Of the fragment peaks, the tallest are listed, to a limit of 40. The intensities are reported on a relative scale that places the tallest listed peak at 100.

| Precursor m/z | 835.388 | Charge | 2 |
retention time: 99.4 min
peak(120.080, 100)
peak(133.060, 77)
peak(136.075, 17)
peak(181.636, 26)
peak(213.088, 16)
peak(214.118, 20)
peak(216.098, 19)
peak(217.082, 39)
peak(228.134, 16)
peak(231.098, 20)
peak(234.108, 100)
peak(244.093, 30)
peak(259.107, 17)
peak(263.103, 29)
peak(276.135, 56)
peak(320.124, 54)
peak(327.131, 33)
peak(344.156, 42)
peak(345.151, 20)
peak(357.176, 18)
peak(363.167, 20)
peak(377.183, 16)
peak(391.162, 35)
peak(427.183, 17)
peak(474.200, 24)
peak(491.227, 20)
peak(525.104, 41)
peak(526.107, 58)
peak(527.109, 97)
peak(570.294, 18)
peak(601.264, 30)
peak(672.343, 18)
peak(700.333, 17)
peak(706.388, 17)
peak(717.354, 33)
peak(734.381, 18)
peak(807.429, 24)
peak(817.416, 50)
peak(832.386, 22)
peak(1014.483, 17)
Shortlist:
  FDGALNVDVTEFQTN | 99%
Mods: none; Monoisotopic mass: 1668.7631 Da; Explained intensity: 63%; Cleavages seen: 7 of 14; Precursor neutral mass: 1668.761 Da; Peptide ends: one end was not made by the enzyme; Order not fixed by the main ion series: F1-D2, L5-V7, V9-Q13
Ions assigned: immonium F = 120.08, y1 = 133.06, int. TE-H2O = 213.09, int. NV = 214.12, y2-H2O = 216.10, y2-NH3 = 217.08, int. LN = 228.13, int. TE = 231.10, y2 = 234.11, int. DGA = 244.09, b2 = 263.10, int. FQ = 276.14, b3 = 320.12, y3-H2O = 344.16, int. DGAL = 357.18, a4 = 363.17, int. FQT = 377.18, b4 = 391.16, y4-H2O = 491.23, b6-NH3 = 601.26, b7-NH3 = 700.33, b7 = 717.35, b8 = 832.39, b10-H2O = 1014.48

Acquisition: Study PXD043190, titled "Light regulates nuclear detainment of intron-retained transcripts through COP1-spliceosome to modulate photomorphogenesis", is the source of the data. The specimen is from Arabidopsis thaliana. Proteolytic enzyme: trypsin. Acquisition details: instrument Orbitrap Fusion, fragmentation HCD.